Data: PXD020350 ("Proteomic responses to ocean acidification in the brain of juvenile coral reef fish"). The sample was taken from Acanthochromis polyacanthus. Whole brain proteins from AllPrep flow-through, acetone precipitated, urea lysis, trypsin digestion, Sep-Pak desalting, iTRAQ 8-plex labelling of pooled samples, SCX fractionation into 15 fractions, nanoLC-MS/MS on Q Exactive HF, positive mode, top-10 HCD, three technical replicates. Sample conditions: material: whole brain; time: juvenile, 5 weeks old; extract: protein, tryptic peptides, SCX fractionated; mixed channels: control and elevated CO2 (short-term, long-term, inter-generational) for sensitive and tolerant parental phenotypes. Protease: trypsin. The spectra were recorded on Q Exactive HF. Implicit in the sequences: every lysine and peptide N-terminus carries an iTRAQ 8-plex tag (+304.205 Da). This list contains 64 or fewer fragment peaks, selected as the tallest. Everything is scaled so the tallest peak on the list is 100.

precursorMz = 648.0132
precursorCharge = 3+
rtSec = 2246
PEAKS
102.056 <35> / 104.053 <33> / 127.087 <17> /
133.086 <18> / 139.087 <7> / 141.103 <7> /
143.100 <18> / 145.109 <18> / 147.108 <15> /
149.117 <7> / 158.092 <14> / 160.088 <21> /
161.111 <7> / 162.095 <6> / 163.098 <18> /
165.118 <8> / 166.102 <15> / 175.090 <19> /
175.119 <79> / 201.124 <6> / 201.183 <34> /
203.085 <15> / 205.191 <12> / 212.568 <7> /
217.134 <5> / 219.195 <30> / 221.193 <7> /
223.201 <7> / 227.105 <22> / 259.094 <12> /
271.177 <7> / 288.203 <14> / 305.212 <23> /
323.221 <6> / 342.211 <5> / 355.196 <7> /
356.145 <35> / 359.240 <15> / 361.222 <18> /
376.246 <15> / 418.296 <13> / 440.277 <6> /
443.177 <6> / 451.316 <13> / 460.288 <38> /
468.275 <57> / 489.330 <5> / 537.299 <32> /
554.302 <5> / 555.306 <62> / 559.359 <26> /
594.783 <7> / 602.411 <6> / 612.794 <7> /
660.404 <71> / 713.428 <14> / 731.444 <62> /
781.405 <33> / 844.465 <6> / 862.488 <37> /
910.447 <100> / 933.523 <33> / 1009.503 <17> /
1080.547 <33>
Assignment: YSPEEVAMATVTALR
Confidence: high
Formula: C78[13C]7H140N21[15N]O27S
Calculated mass: 1941.0184 Da
Error: -0.3 ppm
Matched intensity: 71%
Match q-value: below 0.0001
Protein match: Fructose-bisphosphate aldolase (A0A3Q1EBL1)
Position in protein: 244-258
Species: Acanthochromis polyacanthus
Precursor neutral mass: 1941.018 Da
Order taken from the database: P3-E4
Peaks accounted for: 175.12 is y1; 288.20 is y2; 359.24 is y3; 460.29 is y4; 559.36 is y5; 660.40 is y6; 731.44 is y7; 862.49 is y8; 933.52 is y9; 468.28 is b1; 555.31 is b2; 781.41 is b4; 910.45 is b5; 1009.50 is b6; 1080.55 is b7; 158.09 is y1-NH3; 271.18 is y2-NH3; 342.21 is y3-NH3; 713.43 is y7-H2O; 844.47 is y8-H2O; 537.30 is b2-H2O; 440.28 is a1; 175.09 is internal AM-CO; 201.12 is internal TV; 203.09 is internal AM; 227.11 is internal PE; 259.09 is internal EE; 356.15 is internal PEE; 443.18 is internal SPEE; 102.06 is imm(E); 104.05 is imm(M); 305.21 is tag ion